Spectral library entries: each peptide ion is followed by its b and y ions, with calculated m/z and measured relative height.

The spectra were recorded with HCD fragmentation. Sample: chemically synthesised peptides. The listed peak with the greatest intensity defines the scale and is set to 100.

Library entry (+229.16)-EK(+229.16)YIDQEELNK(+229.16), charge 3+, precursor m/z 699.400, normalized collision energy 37
554.326 / 100 [b5++]
358.739 / 31 [b2++]
376.276 / 31 [y1]
490.319 / 30 [y2]
682.877 / 27 [b7++]
440.271 / 26 [b3++]
747.398 / 25 [b8++]
603.403 / 24 [y3]
618.355 / 17 [b6++]
732.445 / 15 [y4]
989.547 / 13 [y6]
1107.645 / 10 [b5]
496.813 / 9 [b4++]
879.534 / 9 [b3]
716.471 / 7 [b2]
1104.573 / 6 [y7]
803.940 / 3 [b9++]
992.618 / 2 [b4]
1217.657 / 2 [y8]
1364.746 / 2 [b7]

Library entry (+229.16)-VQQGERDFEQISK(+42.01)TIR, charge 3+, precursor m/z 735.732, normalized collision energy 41
175.119 / 100 [y1]
329.239 / 48 [b1]
457.297 / 38 [b2]
646.388 / 33 [y5]
723.862 / 28 [b10++]
659.833 / 24 [b9++]
521.778 / 21 [b7++]
887.531 / 21 [y7]
771.420 / 20 [b5]
585.356 / 19 [b3]
759.472 / 19 [y6]
288.203 / 16 [y2]
1016.573 / 16 [y8]
389.251 / 14 [y3]
559.356 / 13 [y4]
1163.642 / 12 [y9]
642.377 / 11 [b4]
823.920 / 9 [b12++]
464.264 / 8 [b6++]
1278.669 / 7 [y10]
717.889 / 6 [y11++]
780.404 / 6 [b11++]
1016.039 / 6 [b15++]
595.312 / 4 [b8++]
810.921 / 3 [y13++]

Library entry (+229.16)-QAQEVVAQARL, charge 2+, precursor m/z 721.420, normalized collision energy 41
686.367 / 100 [b4]
358.229 / 63 [b1]
785.435 / 63 [b5]
557.324 / 31 [b3]
429.266 / 29 [b2]
884.504 / 25 [b6]
1084.611 / 21 [y10]
885.515 / 17 [y8]
558.336 / 16 [y5]
359.240 / 15 [y3]
756.473 / 14 [y7]
955.541 / 14 [b7]
657.404 / 9 [y6]
1013.574 / 8 [y9]
288.203 / 6 [y2]
487.299 / 5 [y4]
655.873 / 3 [b10++]
1083.600 / 3 [b8]
132.102 / 1 [y1]
279.672 / 1 [y5++]

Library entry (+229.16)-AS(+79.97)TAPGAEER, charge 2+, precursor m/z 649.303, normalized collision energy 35
175.119 / 100 [y1]
304.162 / 82 [y2]
658.315 / 56 [y6]
640.290 / 53 [b4]
301.207 / 37 [b1]
830.400 / 36 [y8]
729.353 / 16 [y7]
468.206 / 10 [b2]
994.444 / 7 [b8]
865.402 / 5 [b7]
433.204 / 4 [y3]
569.253 / 4 [b3]
1123.487 / 4 [b9]

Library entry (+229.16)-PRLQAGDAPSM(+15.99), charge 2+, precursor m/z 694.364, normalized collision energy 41
967.552 / 100 [b7]
484.280 / 71 [b7++]
253.085 / 16 [y2]
166.053 / 15 [y1]
1038.589 / 15 [b8]
350.138 / 11 [y3]
519.798 / 9 [b8++]
852.525 / 5 [b6]
483.324 / 3 [b2]
568.325 / 3 [b9++]
724.467 / 3 [b4]
421.175 / 2 [y4]
426.766 / 2 [b6++]
596.408 / 2 [b3]
611.841 / 2 [b10++]
398.256 / 1 [b5++]
795.504 / 1 [b5]

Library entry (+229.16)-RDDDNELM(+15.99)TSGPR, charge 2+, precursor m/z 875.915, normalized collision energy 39
731.352 / 100 [b4]
616.325 / 65 [b3]
416.225 / 43 [y4]
386.271 / 39 [b1]
501.298 / 27 [b2]
329.193 / 23 [y3]
974.438 / 21 [b6]
175.119 / 18 [y1]
517.273 / 13 [y5]
272.172 / 11 [y2]
487.722 / 10 [b6++]
544.265 / 10 [b7++]
1020.478 / 10 [y9]
845.395 / 8 [b5]
1087.522 / 8 [b7]
617.782 / 4 [b8++]